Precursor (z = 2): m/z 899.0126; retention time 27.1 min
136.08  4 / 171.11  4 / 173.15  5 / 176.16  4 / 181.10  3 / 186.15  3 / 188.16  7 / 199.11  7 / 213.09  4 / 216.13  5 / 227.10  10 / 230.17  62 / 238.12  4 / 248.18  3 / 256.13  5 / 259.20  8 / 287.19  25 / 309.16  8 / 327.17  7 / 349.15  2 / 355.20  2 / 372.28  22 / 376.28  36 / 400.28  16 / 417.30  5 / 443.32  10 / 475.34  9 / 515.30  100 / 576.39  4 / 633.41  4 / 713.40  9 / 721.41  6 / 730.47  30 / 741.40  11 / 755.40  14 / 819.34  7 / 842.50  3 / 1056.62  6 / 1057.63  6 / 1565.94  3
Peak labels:
376.28 y1
475.34 y2
576.39 y3
633.41 y4
730.47 y5
1056.62 y8
287.19 b1
400.28 b2
515.30 b3
741.40 b5
259.20 a1
372.28 a2
713.40 a5
171.11 int(PT-CO)
181.10 int(PT-H2O)
199.11 int(PT)
213.09 int(DP)
227.10 int(PE)
238.12 int(PGT-H2O)
256.13 int(PGT)
309.16 int(PTQ-H2O)
327.17 int(PTQ)
355.20 int(PGTV)
230.17 tag ion
1057.63 y8 isotope
Match: (+229.16)-GLDPEPTQPGTVK(+229.16)
Estimated confidence: very high
Other possibilities: none close
Chemical formula: C74[13C]8H135N17[15N]2O25
Theoretical neutral mass: 1796.0086 Da
Precursor mass error: +1.2 ppm
Explained intensity: 83%
Bond coverage: 9 of 12
From protein: Neural cell adhesion molecule 1 (Ncam1, A0A8I6ACD2)
Residues whose order the peaks leave open: P4-E5, P6-Q8

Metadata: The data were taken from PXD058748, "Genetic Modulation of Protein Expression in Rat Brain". Source species: Rattus norvegicus. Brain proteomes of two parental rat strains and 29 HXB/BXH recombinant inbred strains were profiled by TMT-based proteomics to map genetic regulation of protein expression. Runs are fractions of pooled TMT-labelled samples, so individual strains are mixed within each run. Sample details: material: whole brain. Enzyme: trypsin. Peptides were fragmented with HCD and the spectra were recorded on Orbitrap Fusion.